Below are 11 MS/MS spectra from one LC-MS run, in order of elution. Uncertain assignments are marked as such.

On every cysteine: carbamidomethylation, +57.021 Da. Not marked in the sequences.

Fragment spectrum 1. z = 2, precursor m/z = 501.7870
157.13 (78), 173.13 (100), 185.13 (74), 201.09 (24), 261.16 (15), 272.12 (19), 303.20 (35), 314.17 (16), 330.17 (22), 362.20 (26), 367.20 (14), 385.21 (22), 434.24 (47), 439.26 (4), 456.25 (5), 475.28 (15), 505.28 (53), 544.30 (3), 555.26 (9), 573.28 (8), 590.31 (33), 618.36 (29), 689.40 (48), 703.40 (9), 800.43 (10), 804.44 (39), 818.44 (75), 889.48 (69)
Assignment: IAEALAMGVK
Assignment confidence: 99%
Also possible: none
Fragment assignments:
* 157.13 = a2
* 818.44 = y8
* 185.13 = b2
* 889.48 = y9
* 505.28 = y5
* 689.40 = y7
* 434.24 = y4
* 303.20 = y3
* 618.36 = y6
* 201.09 = AE internal
* 385.21 = b4
* 272.12 = AEA internal
* 314.17 = b3
* 367.20 = b4-H2O
* 800.43 = y8-H2O

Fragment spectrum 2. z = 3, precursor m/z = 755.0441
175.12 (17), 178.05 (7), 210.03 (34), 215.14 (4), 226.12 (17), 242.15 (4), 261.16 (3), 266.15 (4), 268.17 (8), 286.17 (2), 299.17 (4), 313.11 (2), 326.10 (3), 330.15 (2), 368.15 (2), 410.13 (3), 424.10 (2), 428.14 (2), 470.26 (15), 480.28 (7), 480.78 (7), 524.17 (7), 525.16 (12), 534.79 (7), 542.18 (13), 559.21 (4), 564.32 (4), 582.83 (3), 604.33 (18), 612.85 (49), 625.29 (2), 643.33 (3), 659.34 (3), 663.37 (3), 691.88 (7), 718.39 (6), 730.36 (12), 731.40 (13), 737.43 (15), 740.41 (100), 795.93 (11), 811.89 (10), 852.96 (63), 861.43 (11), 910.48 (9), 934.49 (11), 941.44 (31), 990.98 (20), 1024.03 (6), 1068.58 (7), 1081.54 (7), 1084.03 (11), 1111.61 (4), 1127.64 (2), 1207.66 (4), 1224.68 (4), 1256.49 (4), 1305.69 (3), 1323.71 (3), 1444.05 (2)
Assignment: TN[+0.9840]GGNNPQPGTPPAPSSPFLRR
Assignment confidence: 90%
Also possible: none
Fragment assignments:
* 740.41 = y14^2
* 852.96 = y16^2
* 612.85 = y11^2
* 604.33 = y11-NH3^2
* 226.12 = PQ internal
* 175.12 = y1
* 731.40 = y14-H2O^2
* 542.18 = b6-NH3
* 795.93 = y15-NH3^2
* 480.78 = y8^2 M+1
* 1081.54 = y21^2
* 691.88 = y13^2
* 480.28 = y8^2
* 1024.03 = y20^2
* 266.15 = PPA internal
* 1207.66 = y11-NH3
* 559.21 = b6
* 1224.68 = y11
* 564.32 = y10^2
* 663.37 = y12^2
* 428.14 = b5-NH3
* 1127.64 = y10
* 313.11 = b4-H2O

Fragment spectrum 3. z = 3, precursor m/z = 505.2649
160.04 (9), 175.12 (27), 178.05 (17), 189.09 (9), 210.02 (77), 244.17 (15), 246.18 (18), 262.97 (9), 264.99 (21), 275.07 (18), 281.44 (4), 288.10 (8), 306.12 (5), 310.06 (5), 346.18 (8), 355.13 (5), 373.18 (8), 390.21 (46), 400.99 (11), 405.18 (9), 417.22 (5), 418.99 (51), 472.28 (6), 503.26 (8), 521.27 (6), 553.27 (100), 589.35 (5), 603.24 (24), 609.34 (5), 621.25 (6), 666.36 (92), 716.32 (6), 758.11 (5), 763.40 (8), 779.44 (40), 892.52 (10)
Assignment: SESSMVIIIYSQR selected as M+1
Assignment confidence: 99%
Also possible: none
Fragment assignments:
* 553.27 = y4
* 666.36 = y5
* 390.21 = y3
* 779.44 = y6
* 175.12 = y1
* 603.24 = b6-H2O
* 892.52 = y7
* 189.09 = a2
* 405.18 = SSMV internal
* 373.18 = y3-NH3
* 716.32 = b7-H2O
* 621.25 = b6

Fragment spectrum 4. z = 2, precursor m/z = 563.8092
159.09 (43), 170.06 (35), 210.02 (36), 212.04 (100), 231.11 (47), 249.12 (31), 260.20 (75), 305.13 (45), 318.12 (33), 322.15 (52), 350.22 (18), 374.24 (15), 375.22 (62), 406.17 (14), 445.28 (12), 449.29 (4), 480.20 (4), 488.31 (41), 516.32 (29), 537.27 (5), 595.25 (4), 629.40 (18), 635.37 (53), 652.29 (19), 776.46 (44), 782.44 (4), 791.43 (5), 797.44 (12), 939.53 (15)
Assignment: WYFIAAAGVK selected as M+1
Assignment confidence: 99%
Also possible: none
Fragment assignments:
* 322.15 = a2
* 776.46 = y8
* 159.09 = immonium W
* 516.32 = y6
* 629.40 = y7
* 939.53 = y9
* 374.24 = y4
* 445.28 = y5

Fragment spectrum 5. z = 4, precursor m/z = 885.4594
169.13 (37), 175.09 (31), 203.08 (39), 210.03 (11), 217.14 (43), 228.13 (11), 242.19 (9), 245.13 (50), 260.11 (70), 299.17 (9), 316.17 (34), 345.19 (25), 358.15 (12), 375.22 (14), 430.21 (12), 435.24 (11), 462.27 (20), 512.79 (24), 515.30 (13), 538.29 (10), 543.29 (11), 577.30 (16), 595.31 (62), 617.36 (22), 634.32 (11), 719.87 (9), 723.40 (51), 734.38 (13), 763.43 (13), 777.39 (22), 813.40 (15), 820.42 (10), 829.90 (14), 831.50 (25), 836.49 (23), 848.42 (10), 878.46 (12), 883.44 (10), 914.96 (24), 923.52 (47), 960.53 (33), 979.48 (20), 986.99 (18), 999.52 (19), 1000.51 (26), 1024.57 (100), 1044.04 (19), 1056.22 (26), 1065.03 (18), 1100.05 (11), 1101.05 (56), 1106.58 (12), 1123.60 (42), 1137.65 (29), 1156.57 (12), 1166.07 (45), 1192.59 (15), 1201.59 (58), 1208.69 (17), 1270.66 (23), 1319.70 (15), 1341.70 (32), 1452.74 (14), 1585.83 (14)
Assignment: MAGLGLYGHYVRPHVGTYLDEAITSIKGYLDK selected as M+1
Assignment confidence: 75%
Also possible: MAGLGLYGHYVR[+0.9840]PHVGTYLDEAITSIKGYLDK, 5%
Fragment assignments for the first candidate:
* 1024.57 = y9
* 260.11 = b3
* 595.31 = y5
* 1101.05 = b20^2
* 723.40 = y6
* 923.52 = y8
* 203.08 = b2
* 175.09 = a2
* 1137.65 = y10
* 512.79 = y9^2
* 836.49 = y7
* 777.39 = b21^3
* 462.27 = IKGY internal
* 986.99 = b18^2
* 1208.69 = y11
* 577.30 = y5-H2O
* 1319.70 = y23^2
* 375.22 = y3
* 1452.74 = y13
* 515.30 = a6
* 734.38 = b20^3
* 430.21 = b5
* 358.15 = YGH internal
* 1156.57 = b21-H2O^2
* 228.13 = GLG internal
* 543.29 = b6
* 538.29 = y4
* 242.19 = IK internal
* 299.17 = AGLG internal

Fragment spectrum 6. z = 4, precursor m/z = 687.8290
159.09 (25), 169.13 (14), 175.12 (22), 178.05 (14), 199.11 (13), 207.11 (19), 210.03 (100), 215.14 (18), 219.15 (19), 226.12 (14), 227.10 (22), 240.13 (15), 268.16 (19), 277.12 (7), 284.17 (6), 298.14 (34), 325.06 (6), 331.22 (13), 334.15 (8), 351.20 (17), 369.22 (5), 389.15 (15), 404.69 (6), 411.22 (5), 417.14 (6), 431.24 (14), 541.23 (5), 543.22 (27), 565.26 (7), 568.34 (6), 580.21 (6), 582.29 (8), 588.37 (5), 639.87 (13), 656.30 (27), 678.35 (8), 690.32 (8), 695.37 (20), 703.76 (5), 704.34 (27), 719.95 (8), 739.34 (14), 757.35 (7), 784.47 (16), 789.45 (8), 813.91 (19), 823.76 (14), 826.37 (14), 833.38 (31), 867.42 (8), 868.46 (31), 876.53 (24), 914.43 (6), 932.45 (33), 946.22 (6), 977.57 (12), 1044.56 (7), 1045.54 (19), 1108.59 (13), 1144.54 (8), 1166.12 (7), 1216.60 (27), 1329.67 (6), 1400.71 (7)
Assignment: ICDPGLTSFEPEALGNLVEGTDFHK selected as M+2
Assignment confidence: 99%
Also possible: none
Fragment assignments:
* 298.14 = PEA internal
* 932.45 = y8
* 833.38 = y7
* 543.22 = b5
* 704.34 = y6
* 1216.60 = y11
* 656.30 = b6
* 813.91 = y15^2
* 1045.54 = y9
* 268.16 = PGL internal
* 389.15 = b3
* 431.24 = y3
* 826.37 = b8-H2O
* 739.34 = b7-H2O
* 582.29 = PEALGN internal
* 757.35 = b7
* 1400.71 = y13
* 284.17 = y2
* 1329.67 = y12
* 914.43 = y8-H2O
* 411.22 = PEAL internal
* 369.22 = PGLT internal

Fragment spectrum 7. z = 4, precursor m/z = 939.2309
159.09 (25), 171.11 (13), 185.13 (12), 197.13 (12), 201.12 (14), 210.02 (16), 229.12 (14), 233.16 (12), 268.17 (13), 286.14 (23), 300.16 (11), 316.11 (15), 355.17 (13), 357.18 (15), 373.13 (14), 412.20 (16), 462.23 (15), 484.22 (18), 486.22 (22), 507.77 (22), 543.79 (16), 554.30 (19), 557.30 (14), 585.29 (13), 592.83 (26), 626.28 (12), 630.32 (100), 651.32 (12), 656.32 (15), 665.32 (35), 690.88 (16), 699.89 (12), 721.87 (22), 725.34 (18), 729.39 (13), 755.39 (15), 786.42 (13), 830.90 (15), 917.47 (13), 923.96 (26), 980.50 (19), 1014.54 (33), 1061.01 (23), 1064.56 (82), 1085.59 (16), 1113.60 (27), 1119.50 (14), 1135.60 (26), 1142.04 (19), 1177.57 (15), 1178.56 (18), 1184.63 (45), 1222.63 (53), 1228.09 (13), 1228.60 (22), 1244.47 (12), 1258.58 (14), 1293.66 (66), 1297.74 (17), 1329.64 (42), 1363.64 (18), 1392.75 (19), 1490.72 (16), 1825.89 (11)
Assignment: VEGLQRPYAVAITAYCLSVCLSDRTQAVPAWEK selected as M+2
Assignment confidence: 90%
Also possible: none
Fragment assignments:
* 630.32 = y5
* 1184.63 = b11
* 1014.54 = b9
* 1113.60 = b10
* 592.83 = b11^2
* 923.96 = y16^2
* 159.09 = immonium W
* 286.14 = b3
* 507.77 = b9^2
* 1142.04 = y19^2
* 980.50 = y17^2
* 484.22 = PAWE internal
* 1297.74 = b12
* 690.88 = b13-H2O^2
* 462.23 = y3
* 1177.57 = y20^2
* 830.90 = y14^2
* 201.12 = a2
* 229.12 = b2
* 557.30 = b10^2
* 268.17 = AVP internal
* 729.39 = y6
* 1228.09 = y21^2
* 355.17 = PAW internal
* 699.89 = b13^2
* 300.16 = EGL internal

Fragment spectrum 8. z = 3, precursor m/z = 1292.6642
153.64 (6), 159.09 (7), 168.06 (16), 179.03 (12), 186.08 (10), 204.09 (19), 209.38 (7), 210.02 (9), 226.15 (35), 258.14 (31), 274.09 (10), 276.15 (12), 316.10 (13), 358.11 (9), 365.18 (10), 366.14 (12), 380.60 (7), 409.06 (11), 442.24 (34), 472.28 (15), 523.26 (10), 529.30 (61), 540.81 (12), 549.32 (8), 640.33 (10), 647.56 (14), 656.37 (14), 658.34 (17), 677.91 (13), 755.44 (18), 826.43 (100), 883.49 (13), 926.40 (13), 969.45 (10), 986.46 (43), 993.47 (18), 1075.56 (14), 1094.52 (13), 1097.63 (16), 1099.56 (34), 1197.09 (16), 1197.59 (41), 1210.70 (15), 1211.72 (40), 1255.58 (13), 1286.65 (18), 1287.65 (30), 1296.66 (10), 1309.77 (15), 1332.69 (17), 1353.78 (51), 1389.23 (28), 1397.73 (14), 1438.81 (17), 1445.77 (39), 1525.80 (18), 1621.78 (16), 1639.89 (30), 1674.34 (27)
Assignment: GRIDTIVQTLLVEAEGTQ[+0.9840]ETVSHNALLCPAEGPVEK
Assignment confidence: 45%
Also possible: GRIDTIVQTLLVEAEGTQETVSHNALLCPAEGPVEK selected as M+1, 20%; GRIDTIVQTLLVEAEGTQETVSHN[+0.9840]ALLCPAEGPVEK, 5%
Fragment assignments for the first candidate:
* 826.43 = y8
* 529.30 = y5
* 986.46 = y9
* 1445.77 = b27^2
* 1099.56 = y10
* 442.24 = b4
* 258.14 = y2-H2O
* 1389.23 = b26^2
* 1674.34 = b31^2
* 755.44 = b7
* 1525.80 = b28^2
* 1286.65 = p-H2O^3
* 658.34 = y6
* 1438.81 = b13
* 1332.69 = b25^2
* 1621.78 = y15
* 1097.63 = b10
* 1309.77 = b12
* 1210.70 = b11
* 472.28 = y4
* 1397.73 = y13
* 656.37 = b6
* 883.49 = b8
* 540.81 = b10-NH3^2
* 276.15 = y2
* 969.45 = y9-NH3
* 640.33 = y6-H2O
* 549.32 = b10^2

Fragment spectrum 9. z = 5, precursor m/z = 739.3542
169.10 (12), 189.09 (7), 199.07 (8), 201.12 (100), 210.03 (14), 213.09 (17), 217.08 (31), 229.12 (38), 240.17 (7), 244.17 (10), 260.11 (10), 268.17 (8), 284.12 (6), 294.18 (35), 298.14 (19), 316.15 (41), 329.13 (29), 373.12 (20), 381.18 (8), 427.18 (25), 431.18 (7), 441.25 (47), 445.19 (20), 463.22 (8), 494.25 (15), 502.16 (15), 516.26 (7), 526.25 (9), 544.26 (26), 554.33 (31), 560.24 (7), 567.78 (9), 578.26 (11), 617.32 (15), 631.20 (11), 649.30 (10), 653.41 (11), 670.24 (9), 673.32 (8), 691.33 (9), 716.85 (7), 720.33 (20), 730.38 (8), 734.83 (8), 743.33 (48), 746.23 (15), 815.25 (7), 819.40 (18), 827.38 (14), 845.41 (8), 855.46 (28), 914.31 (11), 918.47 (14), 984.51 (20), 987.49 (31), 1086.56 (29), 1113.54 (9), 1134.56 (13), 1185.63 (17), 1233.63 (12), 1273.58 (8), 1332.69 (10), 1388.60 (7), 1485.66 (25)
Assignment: N[+0.9840]IQLDFPGVPSHLDAAVECPKGECNSDSVLFFK selected as M+1
Assignment confidence: 45%
Also possible: NIQLDFPGVPSHLDAAVECPKGECN[+0.9840]SDSVLFFK selected as M+1, 10%
Fragment assignments for the first candidate:
* 201.12 = a2
* 441.25 = y3
* 229.12 = b2
* 294.18 = y2
* 554.33 = y4
* 855.46 = y7
* 653.41 = y5

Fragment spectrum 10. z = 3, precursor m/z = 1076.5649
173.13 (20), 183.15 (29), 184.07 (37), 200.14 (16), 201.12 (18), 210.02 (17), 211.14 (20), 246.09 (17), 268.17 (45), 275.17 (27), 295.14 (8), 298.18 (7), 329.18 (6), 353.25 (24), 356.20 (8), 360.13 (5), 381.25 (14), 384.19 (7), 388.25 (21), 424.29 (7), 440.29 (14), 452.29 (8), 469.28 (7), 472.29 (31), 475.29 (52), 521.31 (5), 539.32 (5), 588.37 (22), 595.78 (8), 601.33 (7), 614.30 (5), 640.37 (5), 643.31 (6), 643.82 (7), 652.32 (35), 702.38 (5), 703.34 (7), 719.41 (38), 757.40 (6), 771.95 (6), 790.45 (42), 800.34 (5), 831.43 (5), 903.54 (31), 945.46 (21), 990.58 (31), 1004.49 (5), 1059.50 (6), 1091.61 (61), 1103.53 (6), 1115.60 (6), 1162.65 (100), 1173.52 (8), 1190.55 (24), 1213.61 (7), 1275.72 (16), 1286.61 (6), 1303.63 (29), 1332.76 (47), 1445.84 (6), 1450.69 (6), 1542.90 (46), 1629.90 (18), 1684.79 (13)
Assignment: SLSKANTENMNIFFSPLGIATSLAMLSLGAK selected as M+1
Assignment confidence: 99%
Also possible: none
Fragment assignments:
* 1162.65 = y12
* 1091.61 = y11
* 475.29 = y5
* 1332.76 = y14
* 1542.90 = y16
* 268.17 = PLG internal
* 790.45 = y8
* 719.41 = y7
* 652.32 = b12^2
* 903.54 = y9
* 183.15 = PL-CO internal
* 1303.63 = b12
* 275.17 = y3
* 1190.55 = b11
* 588.37 = y6
* 945.46 = b9
* 388.25 = y4
* 211.14 = PL internal
* 173.13 = a2
* 201.12 = b2
* 1629.90 = y17
* 246.09 = NM internal
* 1275.72 = y13
* 200.14 = y2-H2O
* 381.25 = PLGI internal
* 1684.79 = b15
* 452.29 = PLGIA internal
* 295.14 = FF internal
* 595.78 = b11^2
* 1173.52 = b11-NH3
* 643.82 = b12-H2O^2 M+1
* 298.18 = SPL internal
* 469.28 = b5-H2O
* 601.33 = b6
* 1286.61 = b12-NH3
* 643.31 = b12-H2O^2
* 1445.84 = y15
* 329.18 = SLGA internal
* 1450.69 = b13
* 771.95 = y16^2
* 360.13 = NMN internal
* 702.38 = b7

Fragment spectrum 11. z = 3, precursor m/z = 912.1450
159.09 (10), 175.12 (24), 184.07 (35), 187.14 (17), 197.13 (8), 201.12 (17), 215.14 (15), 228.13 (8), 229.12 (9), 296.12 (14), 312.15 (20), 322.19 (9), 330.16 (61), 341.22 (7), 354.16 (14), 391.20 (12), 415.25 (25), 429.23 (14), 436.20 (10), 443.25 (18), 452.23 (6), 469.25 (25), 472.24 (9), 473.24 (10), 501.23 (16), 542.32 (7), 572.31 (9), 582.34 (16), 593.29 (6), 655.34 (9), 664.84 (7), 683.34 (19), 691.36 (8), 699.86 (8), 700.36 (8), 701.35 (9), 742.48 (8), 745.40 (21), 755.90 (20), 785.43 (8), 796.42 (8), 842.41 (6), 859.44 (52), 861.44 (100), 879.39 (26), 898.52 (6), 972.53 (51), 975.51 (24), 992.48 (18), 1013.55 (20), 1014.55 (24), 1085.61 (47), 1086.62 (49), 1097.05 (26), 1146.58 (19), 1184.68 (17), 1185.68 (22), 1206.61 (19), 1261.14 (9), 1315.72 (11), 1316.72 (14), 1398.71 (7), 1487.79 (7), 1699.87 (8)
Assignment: ITDIVKDLDPDTAMVLINYIFFR plus a sodium ion in place of a proton (+21.982 Da), site not determined
Assignment confidence: 90%
Also possible: none
Fragment assignments:
* 861.44 = y14^2
* 330.16 = b3
* 859.44 = y6
* 972.53 = y7
* 1086.62 = y8 M+1
* 1085.61 = y8
* 1097.05 = y18^2
* 469.25 = y3
* 415.25 = a4
* 1014.55 = b9 M+1
* 175.12 = y1
* 1185.68 = y9 M+1
* 745.40 = y5
* 312.15 = b3-H2O
* 1013.55 = b9
* 1146.58 = y19^2
* 443.25 = b4
* 1184.68 = y9
* 187.14 = a2
* 201.12 = DI-CO internal
* 582.34 = y4
* 215.14 = b2
* 1316.72 = y10 M+1
* 429.23 = TDIV internal
* 391.20 = INY internal
* 1315.72 = y10
* 701.35 = b13-H2O^2
* 472.24 = KDLD internal
* 322.19 = y2
* 229.12 = DI internal
* 197.13 = b2-H2O
* 785.43 = b7
* 228.13 = IN internal
* 542.32 = b5
* 1487.79 = y12
* 341.22 = LIN internal
* 842.41 = y6-NH3
* 452.23 = y3-NH3
* 898.52 = b8

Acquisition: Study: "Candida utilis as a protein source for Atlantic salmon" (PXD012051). The sample comes from Salmo salar. Atlantic salmon were fed a fishmeal control diet or diets with soybean meal and/or Candida utilis yeast to study distal intestine responses and plasma proteome changes. Plasma from four fish per diet (fishmeal, soybean meal, soybean meal plus 200 g/kg C. utilis, fishmeal plus 200 g/kg C. utilis) was sampled after 30 days of feeding and analysed by label-free proteomics. Recorded for this sample: material: blood plasma. The digestion used trypsin. MS instrument: Q Exactive.